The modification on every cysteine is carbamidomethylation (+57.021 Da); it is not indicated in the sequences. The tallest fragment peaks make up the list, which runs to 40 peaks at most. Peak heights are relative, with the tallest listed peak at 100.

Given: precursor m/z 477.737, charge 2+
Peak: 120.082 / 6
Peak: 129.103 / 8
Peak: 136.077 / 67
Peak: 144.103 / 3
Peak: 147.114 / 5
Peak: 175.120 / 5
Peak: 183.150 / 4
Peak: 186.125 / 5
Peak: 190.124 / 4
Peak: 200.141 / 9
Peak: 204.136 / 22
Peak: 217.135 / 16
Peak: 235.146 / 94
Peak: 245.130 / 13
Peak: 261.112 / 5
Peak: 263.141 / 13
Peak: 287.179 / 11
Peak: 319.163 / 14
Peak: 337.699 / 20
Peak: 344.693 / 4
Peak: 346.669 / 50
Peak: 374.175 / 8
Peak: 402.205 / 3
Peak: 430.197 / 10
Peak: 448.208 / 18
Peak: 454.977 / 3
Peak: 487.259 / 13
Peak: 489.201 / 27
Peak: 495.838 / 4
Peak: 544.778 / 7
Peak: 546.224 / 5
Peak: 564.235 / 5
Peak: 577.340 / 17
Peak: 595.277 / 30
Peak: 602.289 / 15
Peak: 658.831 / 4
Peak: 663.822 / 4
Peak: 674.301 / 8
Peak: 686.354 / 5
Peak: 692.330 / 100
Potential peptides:
1) YVPFEDGK [0.99]
Mods: none | Backbone bonds with an ion: 6 of 7 | Precursor neutral mass: 953.459 Da | Order taken from the database: Y1-V2
Peak labels: imm. F 120.082 | y1-H2O 129.103 | imm. Y 136.077 | y1 147.114 | y2-H2O 186.125 | y2 204.136 | a2 235.146 | b2-H2O 245.130 | b2 263.141 | y3 319.163 | y6(2+) 346.669 | int. PFE 374.175 | y4-H2O 430.197 | y4 448.208 | int. PFED 489.201 | int. PFEDG 546.224 | y5 595.277 | y6 692.330

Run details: The sample under study is from Homo sapiens. The technique used to fragment the peptides was HCD.